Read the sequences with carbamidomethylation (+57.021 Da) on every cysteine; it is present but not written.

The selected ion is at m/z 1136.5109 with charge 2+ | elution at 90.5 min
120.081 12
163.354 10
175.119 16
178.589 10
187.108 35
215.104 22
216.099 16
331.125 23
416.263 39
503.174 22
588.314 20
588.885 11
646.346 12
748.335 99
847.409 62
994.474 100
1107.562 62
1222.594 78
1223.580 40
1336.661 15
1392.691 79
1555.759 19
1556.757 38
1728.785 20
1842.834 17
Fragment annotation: {"y1 +R": 175.119, "y3 +QI": 416.263, "y5 +GD": 588.314, "y6 +C": 748.335, "y7 +V": 847.409, "y8 +F": 994.474, "y9 +I": 1107.562, "y10 +D": 1222.594, "y12 +GL": 1392.691, "y13 +Y": 1555.759, "y16 +DGD": 1842.834, "b2 +DV": 215.104, "a2": 187.108, "int(SQ)": 216.099, "int(SQD)": 331.125, "immonium F": 120.081}
Proposed sequence: DVSQDGDYGLDIFVCGDQIR (very high, 99%)
Calculated mass: 2271.0114 Da | Mass error: -1.8 ppm | Matched intensity: 80% | Bonds covered: 12 of 19 | From protein: aspartate-semialdehyde dehydrogenase (LOC101258686, A0A3Q7EQJ0) | Precursor neutral mass: 2271.007 Da

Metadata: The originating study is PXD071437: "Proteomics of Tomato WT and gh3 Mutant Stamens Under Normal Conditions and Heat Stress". Source species: Solanum lycopersicum. Stamens ground, lysed in SDT buffer, FASP tryptic digestion, nano-UPLC coupled to Q Exactive Plus orbitrap mass spectrometer. Proteins were subjected to digestion with trypsin.